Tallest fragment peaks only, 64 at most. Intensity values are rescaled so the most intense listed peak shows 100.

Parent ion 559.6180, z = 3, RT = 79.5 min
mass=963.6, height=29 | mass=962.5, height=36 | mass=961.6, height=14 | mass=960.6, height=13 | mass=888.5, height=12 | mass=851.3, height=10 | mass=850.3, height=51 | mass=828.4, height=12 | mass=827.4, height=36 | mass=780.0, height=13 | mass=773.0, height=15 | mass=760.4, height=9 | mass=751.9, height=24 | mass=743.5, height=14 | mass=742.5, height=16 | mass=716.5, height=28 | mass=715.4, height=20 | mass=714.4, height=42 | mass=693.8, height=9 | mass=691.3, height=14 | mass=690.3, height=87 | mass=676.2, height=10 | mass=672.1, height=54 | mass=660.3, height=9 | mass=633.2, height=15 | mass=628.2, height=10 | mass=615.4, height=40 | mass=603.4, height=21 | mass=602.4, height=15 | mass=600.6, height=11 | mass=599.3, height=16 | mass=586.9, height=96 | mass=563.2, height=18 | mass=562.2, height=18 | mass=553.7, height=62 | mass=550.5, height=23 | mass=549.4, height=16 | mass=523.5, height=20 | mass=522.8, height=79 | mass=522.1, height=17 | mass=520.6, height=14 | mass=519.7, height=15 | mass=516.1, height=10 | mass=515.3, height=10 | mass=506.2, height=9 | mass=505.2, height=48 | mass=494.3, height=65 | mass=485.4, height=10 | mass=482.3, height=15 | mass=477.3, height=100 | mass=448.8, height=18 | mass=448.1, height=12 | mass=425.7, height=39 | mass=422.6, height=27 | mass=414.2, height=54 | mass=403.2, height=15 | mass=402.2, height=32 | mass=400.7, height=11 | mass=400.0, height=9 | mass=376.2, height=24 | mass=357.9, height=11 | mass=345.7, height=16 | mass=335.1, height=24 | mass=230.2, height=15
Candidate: [TMT6plex]-GALDQLC[Carbamidomethyl]GAGGLC[Carbamidomethyl]R
Est. probability: 0.99
Elemental formula: C65[13C]4H118N21[15N]O22S2
Calculated mass: 1675.8337 Da
Explained intensity: 54%
Bond coverage: 10 of 13
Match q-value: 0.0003
Peak identities:
mass=963.6, height=29 ? | mass=962.5, height=36 ? | mass=961.6, height=14 ? | mass=960.6, height=13 ? | mass=888.5, height=12 ? | mass=851.3, height=10 y(8) isotope | mass=850.3, height=51 y(8) | mass=828.4, height=12 b(6) isotope | mass=827.4, height=36 b(6) | mass=780.0, height=13 ? | mass=773.0, height=15 ? | mass=760.4, height=9 ? | mass=751.9, height=24 b(13)^2 | mass=743.5, height=14 ? | mass=742.5, height=16 ? | mass=716.5, height=28 ? | mass=715.4, height=20 b(5) isotope | mass=714.4, height=42 b(5) | mass=693.8, height=9 ? | mass=691.3, height=14 y(7) isotope | mass=690.3, height=87 y(7) | mass=676.2, height=10 ? | mass=672.1, height=54 b(12)^2 | mass=660.3, height=9 y(12)^2 | mass=633.2, height=15 y(6) | mass=628.2, height=10 ? | mass=615.4, height=40 b(11)^2 | mass=603.4, height=21 ? | mass=602.4, height=15 ? | mass=600.6, height=11 ? | mass=599.3, height=16 ? | mass=586.9, height=96 b(10)^2 | mass=563.2, height=18 ? | mass=562.2, height=18 y(5) | mass=553.7, height=62 p-H2O^3 | mass=550.5, height=23 ? | mass=549.4, height=16 b(9)-H2O^2 | mass=523.5, height=20 ? | mass=522.8, height=79 b(8)^2 | mass=522.1, height=17 ? | mass=520.6, height=14 ? | mass=519.7, height=15 ? | mass=516.1, height=10 ? | mass=515.3, height=10 ? | mass=506.2, height=9 y(4) isotope | mass=505.2, height=48 y(4) | mass=494.3, height=65 b(7)^2 | mass=485.4, height=10 ? | mass=482.3, height=15 y(9)^2 | mass=477.3, height=100 ? | mass=448.8, height=18 ? | mass=448.1, height=12 ? | mass=425.7, height=39 y(8)^2 | mass=422.6, height=27 ? | mass=414.2, height=54 ? | mass=403.2, height=15 ? | mass=402.2, height=32 ? | mass=400.7, height=11 ? | mass=400.0, height=9 ? | mass=376.2, height=24 ? | mass=357.9, height=11 ? | mass=345.7, height=16 y(7)^2 | mass=335.1, height=24 y(2) | mass=230.2, height=15 ?

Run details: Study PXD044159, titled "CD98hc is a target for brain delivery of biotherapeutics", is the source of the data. The sample was sourced from Homo sapiens. Proteolytic enzyme: trypsin. MS2 spectra: CID, acquired on Orbitrap Fusion. Fragments were measured at unit resolution, so match them within 0.5 m/z.